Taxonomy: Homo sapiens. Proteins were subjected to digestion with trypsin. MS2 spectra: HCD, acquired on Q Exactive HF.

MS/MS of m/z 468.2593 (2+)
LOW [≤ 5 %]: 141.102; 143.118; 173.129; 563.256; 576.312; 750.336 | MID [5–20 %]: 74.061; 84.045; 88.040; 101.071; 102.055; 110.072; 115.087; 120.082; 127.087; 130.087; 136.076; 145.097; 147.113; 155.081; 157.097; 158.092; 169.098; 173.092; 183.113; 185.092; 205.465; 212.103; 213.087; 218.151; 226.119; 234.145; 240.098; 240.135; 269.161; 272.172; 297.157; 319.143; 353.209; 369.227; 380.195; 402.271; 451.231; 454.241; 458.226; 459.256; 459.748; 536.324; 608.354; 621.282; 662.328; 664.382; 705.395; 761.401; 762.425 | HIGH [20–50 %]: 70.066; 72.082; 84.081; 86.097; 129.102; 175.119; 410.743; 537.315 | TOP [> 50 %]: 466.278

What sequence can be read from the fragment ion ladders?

For the precursor at m/z 468.2593 in charge state 2+, the neutral mass is 934.504 Da.

From the C-terminus, the y series, with water plus one proton (19.018) as its origin:
y1 175.119: +156.101 = R
y(n) 536.324: +361.205 = a gap, not read here
y(n) 664.382: +128.058 = Q
Whole peptide (MH+) minus the last y ion: 271.13 = a gap that may be D + R (this step gives no order)

b series read N-terminus first; origin at a proton (1.007):
b(n) 563.256: +562.249 = a gap, not read here
b(n) 662.328: +99.072 = V
b(n) 761.401: +99.073 = V
Remainder from the last b ion to MH+ minus water: 156.10 = R

b 563.256 plus y 536.324 differs from the neutral mass plus two protons by 163.06 = Y

That gives <271.13>QYVVR; these steps do not settle the rest.

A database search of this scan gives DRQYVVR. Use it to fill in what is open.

DR weighs 271.128, for the gap of 271.13.
Peptide mass: 934.498 Da (calculated).

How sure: 95%
Interpreted peaks:
ion	m/z
y6++	410.743
y1	175.119
imm. V	72.082
imm. Q-NH3	84.045
imm. Y	136.076
imm. Q	101.071
b5	662.328
parent-NH3++	459.748
y5	664.382
b6	761.401
y1-NH3	158.092
y4	536.324
a1	88.040
parent-H2O++	459.256
b4	563.256
Further peaks fit a co-eluting peptide: ATGPAAPPPR (2+), giving b2 173.092, y2 272.172, y3 369.227, y4 466.278, y5 537.315, y6 608.354, y8 762.425